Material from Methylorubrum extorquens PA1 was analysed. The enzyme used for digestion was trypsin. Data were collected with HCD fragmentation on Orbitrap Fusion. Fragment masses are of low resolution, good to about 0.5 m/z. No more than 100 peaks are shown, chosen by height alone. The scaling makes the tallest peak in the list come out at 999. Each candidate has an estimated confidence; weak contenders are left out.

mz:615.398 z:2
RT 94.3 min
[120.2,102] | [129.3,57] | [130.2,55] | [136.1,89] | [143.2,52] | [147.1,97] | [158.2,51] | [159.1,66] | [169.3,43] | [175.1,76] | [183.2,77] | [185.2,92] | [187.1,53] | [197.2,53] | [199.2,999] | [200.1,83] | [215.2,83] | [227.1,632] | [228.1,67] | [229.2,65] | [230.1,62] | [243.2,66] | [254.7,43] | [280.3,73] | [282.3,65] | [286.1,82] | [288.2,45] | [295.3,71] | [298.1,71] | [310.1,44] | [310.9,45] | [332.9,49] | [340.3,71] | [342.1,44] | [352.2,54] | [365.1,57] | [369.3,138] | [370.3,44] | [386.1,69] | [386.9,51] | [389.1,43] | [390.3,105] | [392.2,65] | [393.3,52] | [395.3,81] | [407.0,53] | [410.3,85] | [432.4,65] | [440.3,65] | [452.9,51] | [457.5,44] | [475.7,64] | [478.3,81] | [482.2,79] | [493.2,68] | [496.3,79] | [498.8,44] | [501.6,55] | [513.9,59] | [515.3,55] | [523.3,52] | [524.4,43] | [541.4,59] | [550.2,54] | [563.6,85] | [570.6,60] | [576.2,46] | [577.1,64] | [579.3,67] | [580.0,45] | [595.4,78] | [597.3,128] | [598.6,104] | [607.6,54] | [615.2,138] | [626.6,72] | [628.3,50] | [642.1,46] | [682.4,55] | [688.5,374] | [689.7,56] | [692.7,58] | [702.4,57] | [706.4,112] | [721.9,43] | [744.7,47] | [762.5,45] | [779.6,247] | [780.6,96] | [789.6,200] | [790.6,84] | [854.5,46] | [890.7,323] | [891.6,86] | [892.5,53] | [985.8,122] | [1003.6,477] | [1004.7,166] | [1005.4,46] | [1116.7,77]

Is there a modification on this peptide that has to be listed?
Negative.

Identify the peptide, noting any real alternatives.
ILLTTPLALFK
Estimated confidence: 99%

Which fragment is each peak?
120.2 = imm(F); 147.1 = y1; 199.2 = a2; 227.1 = b2; 340.3 = b3; 390.3 = y3-NH3; 395.3 = y7++; 478.3 = y4; 688.5 = y6; 789.6 = y7; 790.6 = y7 iso1; 890.7 = y8; 891.6 = y8 iso1; 985.8 = y9-H2O; 1003.6 = y9; 1004.7 = y9 iso1; 1116.7 = y10